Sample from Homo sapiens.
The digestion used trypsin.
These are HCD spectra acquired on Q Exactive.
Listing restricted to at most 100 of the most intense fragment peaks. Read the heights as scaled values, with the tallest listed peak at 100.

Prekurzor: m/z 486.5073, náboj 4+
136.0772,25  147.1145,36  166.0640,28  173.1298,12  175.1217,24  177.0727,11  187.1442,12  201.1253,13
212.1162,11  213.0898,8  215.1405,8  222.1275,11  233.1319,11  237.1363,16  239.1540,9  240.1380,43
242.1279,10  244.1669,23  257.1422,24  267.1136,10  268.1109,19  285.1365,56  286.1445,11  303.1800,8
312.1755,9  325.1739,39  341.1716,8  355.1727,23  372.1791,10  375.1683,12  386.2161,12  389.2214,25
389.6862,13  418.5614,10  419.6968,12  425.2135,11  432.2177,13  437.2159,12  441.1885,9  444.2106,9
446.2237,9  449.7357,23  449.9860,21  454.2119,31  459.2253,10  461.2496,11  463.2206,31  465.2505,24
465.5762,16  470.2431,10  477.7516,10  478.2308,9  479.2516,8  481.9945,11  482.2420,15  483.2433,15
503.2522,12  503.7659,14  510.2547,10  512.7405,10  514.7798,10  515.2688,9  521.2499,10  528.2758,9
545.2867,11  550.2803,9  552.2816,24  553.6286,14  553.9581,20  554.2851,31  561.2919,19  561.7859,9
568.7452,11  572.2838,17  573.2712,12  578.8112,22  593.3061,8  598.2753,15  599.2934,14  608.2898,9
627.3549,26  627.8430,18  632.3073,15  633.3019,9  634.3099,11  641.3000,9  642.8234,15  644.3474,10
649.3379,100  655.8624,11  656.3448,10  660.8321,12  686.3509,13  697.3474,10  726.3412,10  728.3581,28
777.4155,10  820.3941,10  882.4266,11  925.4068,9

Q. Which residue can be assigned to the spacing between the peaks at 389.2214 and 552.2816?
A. Taking the difference yields 163.0602, in agreement with tyrosine (Y), residue mass 163.0633.

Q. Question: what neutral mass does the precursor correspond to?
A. 1942.000 Da, where the mass equals 4 times (m/z − 1.00728).

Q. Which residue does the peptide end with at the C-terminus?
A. Lysine, written K.

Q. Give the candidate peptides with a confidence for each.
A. FHSSLHESIQKPYNQK, probability 99%

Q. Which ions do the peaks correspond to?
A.
m/z 136.0772: immonium Y
m/z 147.1145: y1
m/z 257.1422: a2
m/z 285.1365: b2
m/z 325.1739: y5²⁺
m/z 355.1727: b6²⁺
m/z 375.1683: internal-PYN
m/z 389.2214: y3
m/z 419.6968: b7²⁺
m/z 432.2177: b11³⁺
m/z 441.1885: b4-H2O
m/z 449.7357: y15⁴⁺
m/z 449.9860: y15⁴⁺ iso1
m/z 454.2119: b8-H2O²⁺
m/z 463.2206: b8²⁺
m/z 481.9945: precursor-H2O⁴⁺
m/z 482.2420: precursor-NH3⁴⁺
m/z 552.2816: y4
m/z 553.6286: y14³⁺
m/z 553.9581: y14³⁺ iso1
m/z 554.2851: b5-H2O
m/z 572.2838: b5
m/z 632.3073: y5-NH3
m/z 649.3379: y5
m/z 686.3509: y11²⁺
m/z 777.4155: y6
m/z 820.3941: b7-H2O
m/z 925.4068: b8